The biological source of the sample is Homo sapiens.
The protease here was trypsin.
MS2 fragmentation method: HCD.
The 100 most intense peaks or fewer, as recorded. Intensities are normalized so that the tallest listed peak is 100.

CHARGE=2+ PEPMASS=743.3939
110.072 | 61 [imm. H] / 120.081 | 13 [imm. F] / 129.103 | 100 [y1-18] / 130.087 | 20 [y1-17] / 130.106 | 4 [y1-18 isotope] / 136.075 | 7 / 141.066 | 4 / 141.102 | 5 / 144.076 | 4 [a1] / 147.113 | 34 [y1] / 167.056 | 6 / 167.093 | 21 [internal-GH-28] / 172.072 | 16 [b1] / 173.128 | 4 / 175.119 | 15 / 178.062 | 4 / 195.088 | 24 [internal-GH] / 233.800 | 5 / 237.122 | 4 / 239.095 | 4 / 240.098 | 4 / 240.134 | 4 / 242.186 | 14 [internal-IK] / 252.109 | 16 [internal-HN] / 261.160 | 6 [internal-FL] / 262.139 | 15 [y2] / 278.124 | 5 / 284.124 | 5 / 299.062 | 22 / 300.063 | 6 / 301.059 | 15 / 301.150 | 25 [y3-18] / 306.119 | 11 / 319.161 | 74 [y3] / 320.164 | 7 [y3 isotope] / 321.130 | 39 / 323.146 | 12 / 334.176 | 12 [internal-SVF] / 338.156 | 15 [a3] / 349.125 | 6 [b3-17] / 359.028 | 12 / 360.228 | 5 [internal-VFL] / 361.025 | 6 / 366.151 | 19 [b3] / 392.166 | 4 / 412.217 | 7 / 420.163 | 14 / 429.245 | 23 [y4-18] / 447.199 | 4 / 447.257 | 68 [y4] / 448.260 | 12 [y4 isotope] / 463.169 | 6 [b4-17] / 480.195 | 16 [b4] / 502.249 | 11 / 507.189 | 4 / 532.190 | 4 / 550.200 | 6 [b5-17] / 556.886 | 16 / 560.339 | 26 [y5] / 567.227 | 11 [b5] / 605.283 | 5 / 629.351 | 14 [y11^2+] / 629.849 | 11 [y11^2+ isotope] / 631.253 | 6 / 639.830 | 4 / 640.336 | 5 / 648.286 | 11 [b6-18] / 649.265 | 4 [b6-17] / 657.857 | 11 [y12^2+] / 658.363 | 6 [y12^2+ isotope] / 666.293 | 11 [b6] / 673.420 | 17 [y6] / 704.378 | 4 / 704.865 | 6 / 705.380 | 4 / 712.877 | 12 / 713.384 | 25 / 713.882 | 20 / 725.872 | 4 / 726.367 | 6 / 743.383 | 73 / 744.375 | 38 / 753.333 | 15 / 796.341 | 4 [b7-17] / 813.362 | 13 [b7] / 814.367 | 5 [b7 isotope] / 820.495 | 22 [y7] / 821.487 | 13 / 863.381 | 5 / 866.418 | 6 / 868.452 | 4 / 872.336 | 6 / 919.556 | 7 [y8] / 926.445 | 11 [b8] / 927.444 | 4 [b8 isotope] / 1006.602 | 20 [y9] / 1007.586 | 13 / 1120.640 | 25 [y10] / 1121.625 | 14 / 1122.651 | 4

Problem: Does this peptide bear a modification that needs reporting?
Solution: Yes. Modification(s): carbamylation on the N-terminus.

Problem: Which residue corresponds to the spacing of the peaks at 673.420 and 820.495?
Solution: A gap of 147.075 fits phenylalanine (F), residue mass 147.068.

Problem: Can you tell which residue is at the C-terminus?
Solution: K = lysine.

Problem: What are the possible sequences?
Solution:
  [+43.0058]-QGHNSVFLIKGDK 0.99